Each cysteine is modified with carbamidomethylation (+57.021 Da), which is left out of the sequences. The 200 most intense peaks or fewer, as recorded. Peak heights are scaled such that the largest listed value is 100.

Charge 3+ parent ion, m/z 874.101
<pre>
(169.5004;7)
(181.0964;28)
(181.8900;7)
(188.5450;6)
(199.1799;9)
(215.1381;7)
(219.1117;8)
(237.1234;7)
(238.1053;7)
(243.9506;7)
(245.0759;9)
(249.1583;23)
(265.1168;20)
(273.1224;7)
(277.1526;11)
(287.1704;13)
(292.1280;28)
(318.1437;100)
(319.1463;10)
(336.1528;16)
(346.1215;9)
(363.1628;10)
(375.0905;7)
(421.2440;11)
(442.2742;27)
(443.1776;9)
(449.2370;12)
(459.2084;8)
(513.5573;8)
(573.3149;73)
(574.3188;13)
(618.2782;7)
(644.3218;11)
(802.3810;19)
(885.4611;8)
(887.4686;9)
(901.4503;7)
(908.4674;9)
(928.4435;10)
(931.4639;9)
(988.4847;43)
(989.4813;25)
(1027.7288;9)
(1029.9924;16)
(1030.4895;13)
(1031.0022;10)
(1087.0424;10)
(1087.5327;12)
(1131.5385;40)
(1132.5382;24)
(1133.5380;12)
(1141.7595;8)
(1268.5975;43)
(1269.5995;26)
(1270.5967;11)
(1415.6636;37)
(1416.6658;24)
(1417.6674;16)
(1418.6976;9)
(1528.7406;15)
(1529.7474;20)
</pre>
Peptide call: ATYLIDETGKIFHE[Methyl]SVNDMPLGR (prob. 90%)
Modifications: methylation on E14
Formula: C116H182N30O37S
Backbone bonds with an ion: 12 of 22
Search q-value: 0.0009
From protein: Thioredoxin peroxidase (Fjoh_2117, A5FI28)
Location: 143-165
Precursor neutral mass: 2619.281 Da
Residues the ladder does not order: A1-Y3, D6-K10, N17-D18, P20-R23
Fragment ions: 442.2742: y4 | 573.3149: y5 | 802.3810: y7 | 901.4503: y8 | 988.4847: y9 | 1131.5385: y10 | 1268.5975: y11 | 1415.6636: y12 | 1528.7406: y13 | 1029.9924: y18++ | 336.1528: b3 | 449.2370: b4 | 318.1437: b3-H2O | 421.2440: a4 | 237.1234: internal-TY-CO | 245.0759: internal-DE | 249.1583: internal-YL-CO | 265.1168: internal-TY | 277.1526: internal-YL | 287.1704: internal-TGK | 346.1215: internal-DET | 459.2084: internal-IDET | 319.1463: b3-H2O iso1 | 574.3188: y5 iso1 | 989.4813: y9 iso1 | 1030.4895: y18++ iso1 | 1132.5382: y10 iso1 | 1133.5380: y10 iso2 | 1269.5995: y11 iso1 | 1270.5967: y11 iso2 | 1416.6658: y12 iso1 | 1417.6674: y12 iso2 | 1529.7474: y13 iso1

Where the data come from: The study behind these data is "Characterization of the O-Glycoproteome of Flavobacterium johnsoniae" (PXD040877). The sample comes from Flavobacterium johnsoniae UW101. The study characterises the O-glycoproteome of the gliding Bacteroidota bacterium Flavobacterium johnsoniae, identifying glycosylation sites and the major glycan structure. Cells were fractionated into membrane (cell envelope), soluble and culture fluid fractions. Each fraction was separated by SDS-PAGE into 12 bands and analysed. Experimental condition: strain: UW101; material: soluble fraction; extract: SDS-PAGE gel bands, trypsin digest. Digestion of the proteins employed trypsin. Instrument used: Orbitrap Fusion Lumos.